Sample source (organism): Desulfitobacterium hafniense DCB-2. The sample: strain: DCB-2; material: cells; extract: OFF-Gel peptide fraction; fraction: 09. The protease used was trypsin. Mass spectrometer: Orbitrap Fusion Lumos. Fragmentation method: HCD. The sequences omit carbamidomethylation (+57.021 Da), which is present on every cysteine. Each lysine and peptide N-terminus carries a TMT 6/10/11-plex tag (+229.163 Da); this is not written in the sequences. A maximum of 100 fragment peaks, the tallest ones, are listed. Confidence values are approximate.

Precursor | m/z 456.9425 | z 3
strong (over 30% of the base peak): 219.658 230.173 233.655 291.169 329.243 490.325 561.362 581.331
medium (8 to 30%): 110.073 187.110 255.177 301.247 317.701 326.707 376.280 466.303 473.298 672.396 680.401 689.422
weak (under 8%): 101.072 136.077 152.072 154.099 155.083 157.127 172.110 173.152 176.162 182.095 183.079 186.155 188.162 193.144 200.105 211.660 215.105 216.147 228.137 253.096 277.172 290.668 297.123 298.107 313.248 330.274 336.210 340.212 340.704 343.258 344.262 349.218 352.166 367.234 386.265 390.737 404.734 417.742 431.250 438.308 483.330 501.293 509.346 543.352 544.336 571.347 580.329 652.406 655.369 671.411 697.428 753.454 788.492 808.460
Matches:
1. VHDVQANK: 99%
Modifications: only the fixed ones; Molecular formula: C54[13C]8H103N15[15N]2O17; Theoretical neutral mass: 1367.7927 Da; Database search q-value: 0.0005; Protein match: Dihydropteroate synthase (Dhaf_0151, B8FZD6); Taxon: Desulfitobacterium hafniense; Neutral mass: 1367.806 Da; Residues the ladder does not order: none
Fragment ions: 101.072 immonium Q, 110.073 immonium H, 172.110 int QA-28, 187.110 int DV-28, 200.105 int QA, 215.105 int DV, 228.137 int VQ, 230.173 cleaved tag, 233.655 b2^2, 253.096 int HD, 291.169 b3^2, 301.247 a1, 329.243 b1, 340.704 b4^2, 352.166 int HDV, 376.280 y1, 404.734 b5^2, 431.250 b6-18^2, 438.308 a2, 466.303 b2, 473.298 y2-17, 490.325 y2, 543.352 y3-18, 544.336 y3-17, 561.362 y3, 581.331 b3, 652.406 a4, 671.411 y4-18, 672.396 y4-17, 680.401 b4, 689.422 y4, 788.492 y5, 808.460 b5